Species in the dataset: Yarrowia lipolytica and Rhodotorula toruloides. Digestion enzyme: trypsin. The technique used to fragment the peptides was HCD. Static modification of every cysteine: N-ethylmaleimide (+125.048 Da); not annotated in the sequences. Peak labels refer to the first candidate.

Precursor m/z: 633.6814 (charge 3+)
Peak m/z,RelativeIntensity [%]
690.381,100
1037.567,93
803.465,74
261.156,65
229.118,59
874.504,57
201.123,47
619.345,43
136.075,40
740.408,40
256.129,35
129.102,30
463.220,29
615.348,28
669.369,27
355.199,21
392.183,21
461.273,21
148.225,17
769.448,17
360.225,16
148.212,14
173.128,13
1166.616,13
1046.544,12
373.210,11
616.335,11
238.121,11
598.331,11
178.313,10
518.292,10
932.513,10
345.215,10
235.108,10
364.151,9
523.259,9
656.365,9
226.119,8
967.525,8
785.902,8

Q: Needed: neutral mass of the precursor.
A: Using (m/z − 1.00728) × 3, the mass is 1898.022 Da.

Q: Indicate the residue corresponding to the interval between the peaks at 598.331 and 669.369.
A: The interval measures 71.038 and matches alanine (A), residue mass 71.037.

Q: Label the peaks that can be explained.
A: y5 = 598.331, y6 +A = 669.369, y7 +A = 740.408, y9 +NL = 967.525, y14^2+ = 785.902, b2 +SI = 201.123, b6 = 656.365, b7 +I = 769.448, b8 +Y = 932.513, b9 +N = 1046.544, y1-18 = 129.102, a2 = 173.128, Y immonium = 136.075

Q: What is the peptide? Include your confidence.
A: SIKPTEIYNLAAQSHVK
Confidence in the match: very high

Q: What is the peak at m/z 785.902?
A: Peak at m/z 785.902, assigned y14^2+: the last 14 residues (PTEIYNLAAQSHVK), charge 2+.

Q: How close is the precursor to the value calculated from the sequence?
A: The computed m/z is 633.6827; the error is therefore -2.0 ppm.